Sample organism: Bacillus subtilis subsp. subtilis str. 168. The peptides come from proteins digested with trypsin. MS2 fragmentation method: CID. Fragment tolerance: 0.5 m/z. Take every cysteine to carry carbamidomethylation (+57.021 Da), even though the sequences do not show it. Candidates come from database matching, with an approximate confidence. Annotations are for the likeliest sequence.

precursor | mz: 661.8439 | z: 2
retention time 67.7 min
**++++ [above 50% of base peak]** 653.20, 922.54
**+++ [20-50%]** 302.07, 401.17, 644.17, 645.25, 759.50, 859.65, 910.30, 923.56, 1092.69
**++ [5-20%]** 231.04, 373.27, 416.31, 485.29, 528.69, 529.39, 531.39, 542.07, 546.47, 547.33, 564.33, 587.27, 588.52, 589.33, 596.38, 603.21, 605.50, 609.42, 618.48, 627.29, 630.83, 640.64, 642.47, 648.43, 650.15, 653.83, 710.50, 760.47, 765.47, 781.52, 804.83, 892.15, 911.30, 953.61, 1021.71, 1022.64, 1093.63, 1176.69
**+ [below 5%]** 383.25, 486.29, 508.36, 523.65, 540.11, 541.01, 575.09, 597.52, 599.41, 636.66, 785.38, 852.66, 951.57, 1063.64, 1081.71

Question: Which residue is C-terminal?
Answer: Lysine (K)

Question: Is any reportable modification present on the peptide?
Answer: No, none.

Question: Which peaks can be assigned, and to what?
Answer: 231.04: b2, 302.07: b3, 373.27: a4, 383.25: b4-H2O, 401.17: b4, 416.31: y4, 531.39: y5, 564.33: b5, 642.47: y6-H2O, 653.20: precursor-H2O 2+, 759.50: y7, 760.47: y7 13C, 922.54: y8, 923.56: y8 13C, 1021.71: y9, 1022.64: y9 13C, 1063.64: b10, 1092.69: y10, 1093.63: y10 13C, 1176.69: b11

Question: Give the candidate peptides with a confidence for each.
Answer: TEAVYVEDGVIK (very strong, 99%)

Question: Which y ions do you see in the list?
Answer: y4, y5, y7, y8, y9 and y10.

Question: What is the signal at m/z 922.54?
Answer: It is y8 at m/z 922.54: the last 8 residues (YVEDGVIK), charge 1+.